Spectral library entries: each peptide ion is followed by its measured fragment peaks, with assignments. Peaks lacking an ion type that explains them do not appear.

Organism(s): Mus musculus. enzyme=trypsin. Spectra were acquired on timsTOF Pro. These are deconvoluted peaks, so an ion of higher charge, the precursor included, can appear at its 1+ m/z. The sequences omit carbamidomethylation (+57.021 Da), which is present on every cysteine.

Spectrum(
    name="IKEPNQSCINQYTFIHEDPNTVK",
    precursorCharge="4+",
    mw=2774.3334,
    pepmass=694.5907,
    mass=np.array([243.109,340.159,371.226,382.135,390.206,406.173,427.194,489.215,531.257,558.323,582.321,587.223,673.350,700.310,710.382,723.855,797.417,802.403,939.449,957.449,1052.540,1070.527,1199.604,1295.595,1300.657,1463.712,1574.747,1591.772,1688.803,1705.815,1801.889]),
    rel_int=np.array([0.07,0.12,0.18,0.08,0.09,0.07,0.08,0.07,0.07,0.72,0.09,0.08,0.23,0.06,0.11,0.06,0.30,0.14,1.00,0.21,0.15,0.10,0.07,0.06,0.36,0.70,0.23,0.24,0.36,0.64,0.09]),
    assignment=["internal NQ","internal PNQ","b3","internal HED","b7-H2O^2+","internal NQY","internal PNQS","internal QSCI","y13^3+","y5","b5","internal PNQSC","y6","internal PNQSCI","b6","y12-NH3^2+","b7","y7","y8","b8","y9","b9","y10","b11-NH3","y11","y12","y13-NH3","y13","y14-NH3","y14","y15-NH3"]
)
Certainty: high, 99%